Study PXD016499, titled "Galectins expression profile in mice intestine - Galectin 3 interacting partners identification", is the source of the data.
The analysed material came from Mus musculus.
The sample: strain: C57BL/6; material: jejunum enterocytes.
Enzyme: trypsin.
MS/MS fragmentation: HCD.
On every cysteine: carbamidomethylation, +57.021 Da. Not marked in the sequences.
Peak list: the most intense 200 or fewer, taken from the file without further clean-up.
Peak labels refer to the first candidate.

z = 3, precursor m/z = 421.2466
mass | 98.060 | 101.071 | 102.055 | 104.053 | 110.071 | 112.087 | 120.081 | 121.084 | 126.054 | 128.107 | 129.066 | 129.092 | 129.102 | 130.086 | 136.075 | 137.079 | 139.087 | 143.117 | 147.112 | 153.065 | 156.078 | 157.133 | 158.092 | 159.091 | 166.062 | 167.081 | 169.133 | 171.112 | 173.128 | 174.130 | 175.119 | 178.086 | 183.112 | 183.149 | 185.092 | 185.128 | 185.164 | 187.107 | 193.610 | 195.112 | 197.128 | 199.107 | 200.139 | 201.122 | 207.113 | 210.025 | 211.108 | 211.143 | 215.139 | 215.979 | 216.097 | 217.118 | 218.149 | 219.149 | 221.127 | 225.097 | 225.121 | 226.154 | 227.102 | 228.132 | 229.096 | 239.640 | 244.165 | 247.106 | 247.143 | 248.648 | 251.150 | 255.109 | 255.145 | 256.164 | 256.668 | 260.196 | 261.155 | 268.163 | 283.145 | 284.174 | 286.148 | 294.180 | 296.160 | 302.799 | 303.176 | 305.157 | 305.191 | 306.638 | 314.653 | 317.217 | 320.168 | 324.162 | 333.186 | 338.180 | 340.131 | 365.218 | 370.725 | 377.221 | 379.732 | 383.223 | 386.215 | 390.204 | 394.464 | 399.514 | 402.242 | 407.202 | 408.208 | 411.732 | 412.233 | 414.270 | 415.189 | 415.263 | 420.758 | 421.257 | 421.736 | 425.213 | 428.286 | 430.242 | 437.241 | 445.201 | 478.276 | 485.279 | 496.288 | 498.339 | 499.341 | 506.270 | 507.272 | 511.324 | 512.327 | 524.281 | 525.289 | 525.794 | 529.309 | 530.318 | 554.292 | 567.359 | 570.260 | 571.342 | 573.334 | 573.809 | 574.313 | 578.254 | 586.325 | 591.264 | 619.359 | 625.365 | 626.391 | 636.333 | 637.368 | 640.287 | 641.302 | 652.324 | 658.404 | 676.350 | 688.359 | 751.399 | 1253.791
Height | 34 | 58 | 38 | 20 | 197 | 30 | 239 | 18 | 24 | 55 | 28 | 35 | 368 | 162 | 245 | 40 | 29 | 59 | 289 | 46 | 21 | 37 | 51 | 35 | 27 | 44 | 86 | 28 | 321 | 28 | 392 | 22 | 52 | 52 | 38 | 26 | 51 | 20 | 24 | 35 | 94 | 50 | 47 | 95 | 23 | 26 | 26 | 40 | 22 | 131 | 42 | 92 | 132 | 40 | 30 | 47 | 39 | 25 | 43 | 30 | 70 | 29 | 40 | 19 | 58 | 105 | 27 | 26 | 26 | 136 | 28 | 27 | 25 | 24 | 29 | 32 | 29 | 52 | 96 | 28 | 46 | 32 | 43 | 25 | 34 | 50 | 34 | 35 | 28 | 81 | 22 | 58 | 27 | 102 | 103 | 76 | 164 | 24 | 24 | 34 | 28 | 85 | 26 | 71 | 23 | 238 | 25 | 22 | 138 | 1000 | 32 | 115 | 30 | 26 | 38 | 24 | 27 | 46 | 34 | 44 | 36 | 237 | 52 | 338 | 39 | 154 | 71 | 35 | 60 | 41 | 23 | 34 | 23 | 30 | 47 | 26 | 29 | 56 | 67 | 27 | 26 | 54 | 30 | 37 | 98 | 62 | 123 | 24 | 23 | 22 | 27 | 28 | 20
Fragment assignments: 110.071 (immonium H), 129.102 (y1-H2O+), 130.086 (y1-NH3+), 147.112 (y1+), 173.128 (a2+), 174.130 (a2+ 13C), 183.112 (b2-H2O+), 200.139 (y2-H2O+), 201.122 (b2+), 218.149 (y2+), 256.164 (y5++), 256.668 (y5++ 13C), 268.163 (internal-PVA), 294.180 (internal-PPV), 317.217 (y3+), 320.168 (b3-H2O+), 338.180 (b3+), 365.218 (internal-PPVA), 407.202 (b4-H2O+), 408.208 (b4-H2O+ 13C), 414.270 (y4+), 425.213 (b4+), 496.288 (a5+), 506.270 (b5-H2O+), 507.272 (b5-H2O+ 13C), 511.324 (y5+), 512.327 (y5+ 13C), 524.281 (b5+), 525.289 (b5+ 13C), 619.359 (b6-H2O+), 625.365 (y6+), 637.368 (b6+)
Best match: SLHSVINPPVAK
Assignment confidence: near certain
Lower-ranked matches: none close
Formula: C57H96N16O16 | Theoretical neutral mass: 1260.7190 Da | Bonds covered: 10 of 11 | Source protein: Ribosome-releasing factor 2, mitochondrial (Gfm2, Q8R2Q4)